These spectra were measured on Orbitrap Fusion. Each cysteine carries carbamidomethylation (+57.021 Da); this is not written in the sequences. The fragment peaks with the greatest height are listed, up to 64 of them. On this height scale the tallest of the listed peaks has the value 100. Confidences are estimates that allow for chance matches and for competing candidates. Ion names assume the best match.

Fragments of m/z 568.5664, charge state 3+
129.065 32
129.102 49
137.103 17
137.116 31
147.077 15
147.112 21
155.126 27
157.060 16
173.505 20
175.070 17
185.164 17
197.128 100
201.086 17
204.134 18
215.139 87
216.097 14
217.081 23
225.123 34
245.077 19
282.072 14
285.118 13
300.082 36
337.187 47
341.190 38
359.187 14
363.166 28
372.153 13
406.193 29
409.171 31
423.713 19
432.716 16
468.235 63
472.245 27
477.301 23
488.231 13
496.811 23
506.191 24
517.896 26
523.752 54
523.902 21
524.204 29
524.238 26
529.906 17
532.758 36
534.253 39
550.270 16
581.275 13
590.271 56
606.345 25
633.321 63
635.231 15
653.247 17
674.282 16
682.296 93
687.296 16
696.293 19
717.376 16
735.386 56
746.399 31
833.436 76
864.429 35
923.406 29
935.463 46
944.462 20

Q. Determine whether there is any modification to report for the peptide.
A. Yes. Present: phosphorylation on S3, a heavy SILAC label on K11 and a heavy SILAC label on K14.

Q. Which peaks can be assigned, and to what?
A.
155.126: y1 +K(+8)
341.190: y3 +GE
477.301: y4 +K(+8)
606.345: y5 +E
735.386: y6 +E
864.429: y7 +E
432.716: y7++
935.463: y8 +A
468.235: y8++
532.758: y9++ +E
590.271: y10++ +D
137.116: y1-H2O
717.376: y6-H2O
359.187: y6-H2O++
423.713: y7-H2O++
523.752: y9-H2O++
524.238: y9-NH3++
682.296: y12-H3PO4++
225.123: b2-H2O
215.139: a2

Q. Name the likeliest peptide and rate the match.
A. EIS(ph)DDEAEEEK(+8)GEK(+8)
Conf.: almost certain, 99%